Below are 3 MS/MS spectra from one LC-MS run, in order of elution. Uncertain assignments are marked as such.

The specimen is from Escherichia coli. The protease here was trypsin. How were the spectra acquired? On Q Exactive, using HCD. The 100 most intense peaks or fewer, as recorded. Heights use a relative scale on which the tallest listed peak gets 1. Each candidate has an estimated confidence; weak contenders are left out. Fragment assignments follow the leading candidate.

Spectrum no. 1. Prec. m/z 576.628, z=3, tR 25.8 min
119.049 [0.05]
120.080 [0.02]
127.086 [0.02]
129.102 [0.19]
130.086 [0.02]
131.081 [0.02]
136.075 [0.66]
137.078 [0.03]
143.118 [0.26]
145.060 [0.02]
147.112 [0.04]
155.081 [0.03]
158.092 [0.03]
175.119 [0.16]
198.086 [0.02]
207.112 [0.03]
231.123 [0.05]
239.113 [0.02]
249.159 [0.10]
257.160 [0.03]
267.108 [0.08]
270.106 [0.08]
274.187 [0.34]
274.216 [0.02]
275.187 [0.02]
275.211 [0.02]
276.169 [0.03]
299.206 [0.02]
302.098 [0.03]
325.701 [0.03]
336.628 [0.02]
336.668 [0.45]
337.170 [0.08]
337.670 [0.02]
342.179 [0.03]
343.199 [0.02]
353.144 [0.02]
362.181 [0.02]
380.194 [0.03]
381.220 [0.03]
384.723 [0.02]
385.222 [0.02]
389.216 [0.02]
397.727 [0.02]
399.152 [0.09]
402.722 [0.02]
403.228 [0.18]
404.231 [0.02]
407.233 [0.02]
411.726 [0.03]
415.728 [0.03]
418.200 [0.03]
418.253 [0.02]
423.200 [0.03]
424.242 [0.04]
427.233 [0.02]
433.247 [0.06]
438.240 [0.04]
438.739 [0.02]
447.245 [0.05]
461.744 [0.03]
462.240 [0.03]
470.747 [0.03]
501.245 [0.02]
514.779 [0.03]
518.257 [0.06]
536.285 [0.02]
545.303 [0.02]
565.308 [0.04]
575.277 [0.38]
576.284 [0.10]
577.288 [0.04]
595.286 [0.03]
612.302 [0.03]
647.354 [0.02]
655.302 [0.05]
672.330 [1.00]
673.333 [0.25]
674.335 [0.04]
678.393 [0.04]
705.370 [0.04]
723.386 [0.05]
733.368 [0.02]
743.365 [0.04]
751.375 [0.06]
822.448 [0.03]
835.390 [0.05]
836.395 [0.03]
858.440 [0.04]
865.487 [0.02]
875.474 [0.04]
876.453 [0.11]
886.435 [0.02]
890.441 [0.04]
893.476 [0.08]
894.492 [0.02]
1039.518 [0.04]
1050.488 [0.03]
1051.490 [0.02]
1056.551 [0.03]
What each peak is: y1 = 175.119 | y2 = 274.187 | y3 = 403.228 | y4 = 518.257 | y6 = 672.330 | y6^2 = 336.668 | y7 = 835.390 | y7^2 = 418.200 | y10 = 1050.488 | b2 = 299.206 | b4 = 565.308 | b5 = 678.393 | b7 = 822.448 | b7^2 = 411.726 | b8 = 893.476 | b8^2 = 447.245 | b9 = 1056.551 | y1-17 = 158.092 | y2-17 = 257.160 | y3-18 = 385.222 | y6-17 = 655.302 | b3-18 = 418.253 | b7-18^2 = 402.722 | b8-18 = 875.474 | b8-17 = 876.453 | b8-18^2 = 438.240 | b9-17 = 1039.518 | a1 = 143.118 | a8 = 865.487 | int PG-28 = 127.086 | int GS = 145.060 | int PG = 155.081 | int HE-28 = 239.113 | int HE = 267.108 | int PGD = 270.106 | int GDE = 302.098 | int HEI-18 = 362.181 | int HEI = 380.194 | int PGDE = 399.152 | immonium Y = 136.075 | immonium Y M+1 = 137.078 | y2 M+1 = 275.187 | y6^2 M+1 = 337.170 | y6^2 M+2 = 337.670 | y3 M+1 = 404.231 | b8-18^2 M+1 = 438.739 | y6 M+1 = 673.333 | y6 M+2 = 674.335 | y7 M+1 = 836.395 | y10 M+1 = 1051.490
Sequence: [Carbamidomethyl]-IKHEIGSAYPGDEVR, probability 0.65 or IK[Carbamidomethyl]HEIGSAYPGDEVR, probability 0.05
Measured neutral mass: 1726.862 Da

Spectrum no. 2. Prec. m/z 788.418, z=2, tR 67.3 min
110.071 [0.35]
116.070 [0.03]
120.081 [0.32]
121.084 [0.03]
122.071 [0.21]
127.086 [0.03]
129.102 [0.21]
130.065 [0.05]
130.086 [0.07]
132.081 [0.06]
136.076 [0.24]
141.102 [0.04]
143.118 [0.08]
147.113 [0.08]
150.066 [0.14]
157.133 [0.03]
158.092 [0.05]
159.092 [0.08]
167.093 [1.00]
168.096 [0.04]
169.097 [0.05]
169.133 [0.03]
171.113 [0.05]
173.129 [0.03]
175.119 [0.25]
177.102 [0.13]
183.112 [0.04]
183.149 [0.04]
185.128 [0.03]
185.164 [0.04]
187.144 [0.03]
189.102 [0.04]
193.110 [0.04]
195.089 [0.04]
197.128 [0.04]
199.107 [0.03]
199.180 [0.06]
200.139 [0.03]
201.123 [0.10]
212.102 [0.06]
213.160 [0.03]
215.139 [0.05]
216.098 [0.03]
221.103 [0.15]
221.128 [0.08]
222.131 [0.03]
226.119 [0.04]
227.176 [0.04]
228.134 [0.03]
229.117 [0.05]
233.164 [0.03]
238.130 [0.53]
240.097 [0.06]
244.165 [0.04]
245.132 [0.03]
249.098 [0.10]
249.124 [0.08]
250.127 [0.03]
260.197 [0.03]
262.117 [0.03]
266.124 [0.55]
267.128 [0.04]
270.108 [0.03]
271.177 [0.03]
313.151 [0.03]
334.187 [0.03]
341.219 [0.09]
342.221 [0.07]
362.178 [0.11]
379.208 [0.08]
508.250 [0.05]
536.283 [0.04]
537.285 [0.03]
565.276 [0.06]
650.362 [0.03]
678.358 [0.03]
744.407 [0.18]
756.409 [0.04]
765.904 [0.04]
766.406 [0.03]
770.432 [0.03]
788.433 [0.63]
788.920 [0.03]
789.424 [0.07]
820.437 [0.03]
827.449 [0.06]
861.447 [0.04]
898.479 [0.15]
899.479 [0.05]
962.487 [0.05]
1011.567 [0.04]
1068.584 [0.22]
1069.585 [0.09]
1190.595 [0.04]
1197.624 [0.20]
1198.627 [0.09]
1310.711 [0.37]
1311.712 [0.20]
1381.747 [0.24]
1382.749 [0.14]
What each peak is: y1 = 175.119 | y6 = 756.409 | y7 = 827.449 | y8 = 898.479 | y9 = 1011.567 | y10 = 1068.584 | y11 = 1197.624 | y12 = 1310.711 | y13 = 1381.747 | b2 = 266.124 | b3 = 379.208 | b4 = 508.250 | b5 = 565.276 | b6 = 678.358 | b8 = 820.437 | y1-17 = 158.092 | y2-17 = 271.177 | a1 = 167.093 | a2 = 238.130 | a6 = 650.362 | int GI-28 = 143.118 | int AL-28 = 157.133 | int GI = 171.113 | int AL = 185.128 | immonium H = 110.071 | immonium Y = 136.076 | a1 M+1 = 168.096 | b2 M+1 = 267.128 | y8 M+1 = 899.479 | y10 M+1 = 1069.585 | y11 M+1 = 1198.627 | y12 M+1 = 1311.712 | y13 M+1 = 1382.749
Sequence: H[Carbamidomethyl]ALEGIAAYYAALR, probability 0.55 or [Carbamidomethyl]-HALEGIAAYYAALR, probability 0.35
Measured neutral mass: 1574.821 Da

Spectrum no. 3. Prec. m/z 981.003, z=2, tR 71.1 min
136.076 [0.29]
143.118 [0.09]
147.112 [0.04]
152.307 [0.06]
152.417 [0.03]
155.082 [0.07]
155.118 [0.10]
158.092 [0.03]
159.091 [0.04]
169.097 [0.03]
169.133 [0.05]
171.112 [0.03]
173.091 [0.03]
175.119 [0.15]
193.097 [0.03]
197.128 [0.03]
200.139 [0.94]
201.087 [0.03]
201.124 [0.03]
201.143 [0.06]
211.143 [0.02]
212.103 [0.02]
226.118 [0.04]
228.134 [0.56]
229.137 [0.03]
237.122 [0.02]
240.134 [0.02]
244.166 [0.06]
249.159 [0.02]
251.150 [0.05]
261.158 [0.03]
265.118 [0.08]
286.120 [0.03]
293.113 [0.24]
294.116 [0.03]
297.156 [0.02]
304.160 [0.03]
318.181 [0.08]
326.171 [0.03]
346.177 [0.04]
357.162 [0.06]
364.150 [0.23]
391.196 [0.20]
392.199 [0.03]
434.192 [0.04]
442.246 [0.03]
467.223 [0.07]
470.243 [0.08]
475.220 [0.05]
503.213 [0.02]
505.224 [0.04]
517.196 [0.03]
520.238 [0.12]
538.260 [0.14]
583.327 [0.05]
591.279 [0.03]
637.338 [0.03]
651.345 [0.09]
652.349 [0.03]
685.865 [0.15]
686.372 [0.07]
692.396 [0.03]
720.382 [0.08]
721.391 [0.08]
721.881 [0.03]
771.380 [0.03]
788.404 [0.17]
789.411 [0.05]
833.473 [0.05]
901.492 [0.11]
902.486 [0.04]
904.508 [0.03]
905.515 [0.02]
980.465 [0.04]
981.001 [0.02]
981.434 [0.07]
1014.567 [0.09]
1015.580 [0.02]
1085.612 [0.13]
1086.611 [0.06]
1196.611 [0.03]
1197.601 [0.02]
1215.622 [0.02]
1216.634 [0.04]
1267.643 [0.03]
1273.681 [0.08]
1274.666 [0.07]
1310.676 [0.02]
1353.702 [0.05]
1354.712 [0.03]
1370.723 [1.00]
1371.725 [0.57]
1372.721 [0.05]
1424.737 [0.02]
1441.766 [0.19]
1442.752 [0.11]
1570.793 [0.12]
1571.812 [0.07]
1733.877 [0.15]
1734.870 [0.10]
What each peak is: y1 = 175.119 | y2 = 304.160 | y3 = 467.223 | y4 = 538.260 | y5 = 651.345 | y6 = 788.404 | y7 = 901.492 | y8 = 1014.567 | y9 = 1085.612 | y10 = 1216.634 | y11 = 1273.681 | y11^2 = 637.338 | y12 = 1370.723 | y12^2 = 685.865 | y13 = 1441.766 | y13^2 = 721.391 | y14 = 1570.793 | y15 = 1733.877 | b2 = 228.134 | b3 = 391.196 | b4 = 520.238 | b5 = 591.279 | b12 = 1310.676 | y1-17 = 158.092 | y6-17 = 771.380 | y12-17 = 1353.702 | y13-17 = 1424.737 | a2 = 200.139 | precursor^2 = 981.001 | int PG = 155.082 | int AP = 169.097 | int EA-28 = 173.091 | int EA = 201.087 | int APG = 226.118 | int LH = 251.150 | int YE-28 = 265.118 | int PGM = 286.120 | int YE = 293.113 | int YEA = 364.150 | int PGMAL = 470.243 | int PGMALL = 583.327 | immonium Y = 136.076 | a2 M+1 = 201.143 | b2 M+1 = 229.137 | int YE M+1 = 294.116 | b3 M+1 = 392.199 | y5 M+1 = 652.349 | y12^2 M+1 = 686.372 | y6 M+1 = 789.411 | y9 M+1 = 1086.611 | y12-17 M+1 = 1354.712 | y12 M+1 = 1371.725 | y12 M+2 = 1372.721 | y15 M+1 = 1734.870
Sequence: [Carbamidomethyl]-GIYEAPGMALLHIAYER, probability 0.70
Measured neutral mass: 1959.991 Da